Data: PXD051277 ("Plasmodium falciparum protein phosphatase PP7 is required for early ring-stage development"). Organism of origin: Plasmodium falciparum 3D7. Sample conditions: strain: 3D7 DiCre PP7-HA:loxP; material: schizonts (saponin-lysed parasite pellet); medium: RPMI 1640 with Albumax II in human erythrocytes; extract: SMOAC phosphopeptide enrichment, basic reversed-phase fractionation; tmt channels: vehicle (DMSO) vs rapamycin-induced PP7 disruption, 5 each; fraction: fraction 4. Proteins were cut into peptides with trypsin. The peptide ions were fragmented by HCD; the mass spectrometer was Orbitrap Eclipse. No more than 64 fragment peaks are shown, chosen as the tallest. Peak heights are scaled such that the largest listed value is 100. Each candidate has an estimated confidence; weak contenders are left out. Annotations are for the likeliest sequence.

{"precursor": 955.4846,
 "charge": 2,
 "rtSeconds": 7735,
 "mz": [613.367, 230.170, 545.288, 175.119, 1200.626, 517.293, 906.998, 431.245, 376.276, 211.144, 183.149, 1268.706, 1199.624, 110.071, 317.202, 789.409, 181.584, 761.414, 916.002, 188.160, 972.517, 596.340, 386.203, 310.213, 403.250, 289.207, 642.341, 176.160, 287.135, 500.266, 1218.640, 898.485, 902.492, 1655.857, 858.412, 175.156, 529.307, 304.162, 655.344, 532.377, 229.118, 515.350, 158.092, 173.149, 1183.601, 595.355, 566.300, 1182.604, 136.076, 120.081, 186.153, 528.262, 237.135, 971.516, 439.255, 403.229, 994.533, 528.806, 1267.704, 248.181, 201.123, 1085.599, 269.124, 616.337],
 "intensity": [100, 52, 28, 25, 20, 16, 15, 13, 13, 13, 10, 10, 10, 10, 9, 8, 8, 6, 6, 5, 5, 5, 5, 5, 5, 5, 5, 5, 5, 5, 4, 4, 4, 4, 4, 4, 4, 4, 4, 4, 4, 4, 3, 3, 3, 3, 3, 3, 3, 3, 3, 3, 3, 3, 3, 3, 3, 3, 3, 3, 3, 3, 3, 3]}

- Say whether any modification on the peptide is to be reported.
  Yes. What should be reported: a TMT 6/10/11-plex tag on the N-terminus and phosphorylation on S7.

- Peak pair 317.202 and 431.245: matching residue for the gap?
  A gap of 114.043 fits asparagine (N), residue mass 114.043.

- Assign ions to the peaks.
  175.119  y1
304.162  y2
403.229  y3
613.367  y5
317.202  b1
431.245  b2
545.288  b3
642.341  b4
789.409  b5
902.492  b6
158.092  y1-NH3
287.135  y2-NH3
386.203  y3-NH3
595.355  y5-H2O
596.340  y5-NH3
1267.704  y11-H3PO4
528.262  b3-NH3
971.516  b7-H3PO4
1199.624  b9-H3PO4
289.207  a1
403.250  a2
517.293  a3
761.414  a5
183.149  int. PI-CO
201.123  int. ID-CO
211.144  int. PI
229.118  int. ID
310.213  int. PIV
439.255  int. IDPI
120.081  immonium F
230.170  intact tag

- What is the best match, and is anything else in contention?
  (+229.16)-SNNPFLS(+79.97)IDPIVER
Confidence in the match: 0.99

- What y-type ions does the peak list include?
  y1, y2, y3 and y5.

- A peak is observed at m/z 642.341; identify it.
  m/z 642.341 is assigned as b4, that is, the first 4 residues (SNNP), charge 1+.